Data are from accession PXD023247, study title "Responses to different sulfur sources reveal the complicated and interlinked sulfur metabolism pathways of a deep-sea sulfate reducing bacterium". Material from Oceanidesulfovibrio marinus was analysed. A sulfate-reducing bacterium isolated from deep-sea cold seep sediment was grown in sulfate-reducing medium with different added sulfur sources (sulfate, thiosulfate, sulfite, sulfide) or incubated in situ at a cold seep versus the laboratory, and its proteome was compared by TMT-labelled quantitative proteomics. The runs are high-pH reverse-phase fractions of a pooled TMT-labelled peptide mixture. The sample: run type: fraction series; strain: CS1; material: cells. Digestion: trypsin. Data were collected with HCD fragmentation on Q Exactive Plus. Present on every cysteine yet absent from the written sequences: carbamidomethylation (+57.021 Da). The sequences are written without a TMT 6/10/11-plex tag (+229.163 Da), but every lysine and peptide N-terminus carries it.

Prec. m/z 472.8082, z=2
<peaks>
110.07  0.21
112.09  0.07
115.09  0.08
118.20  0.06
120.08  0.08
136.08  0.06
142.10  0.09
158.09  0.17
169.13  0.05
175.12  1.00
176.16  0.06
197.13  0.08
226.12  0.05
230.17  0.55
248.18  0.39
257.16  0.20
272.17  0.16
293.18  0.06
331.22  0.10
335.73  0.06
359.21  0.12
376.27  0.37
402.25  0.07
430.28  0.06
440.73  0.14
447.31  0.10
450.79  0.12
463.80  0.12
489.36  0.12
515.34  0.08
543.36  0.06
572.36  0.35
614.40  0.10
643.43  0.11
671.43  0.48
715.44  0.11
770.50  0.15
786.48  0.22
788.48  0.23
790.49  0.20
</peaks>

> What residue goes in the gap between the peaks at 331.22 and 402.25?
That is a gap of 71.03, so it matches alanine (A) (residue mass 71.04).

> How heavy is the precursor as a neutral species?
Take the m/z, subtract 1.00728, multiply what remains by 2, and you get 943.602 Da.

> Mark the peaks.
175.12: y1 +R; 430.28: y4 +GVV; 543.36: y5 +L; 614.40: y6 +A; 331.22: b1 +T; 402.25: b2 +A; 515.34: b3 +L; 572.36: b4 +G; 671.43: b5 +V; 770.50: b6 +V; 158.09: y1-NH3; 257.16: y2-NH3; 643.43: a5; 463.80: precursor-H2O^2; 112.09: immonium R-NH3; 230.17: intact tag

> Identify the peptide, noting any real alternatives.
TALGVVR
Estimated confidence: firm, 99%
Other possibilities: nothing close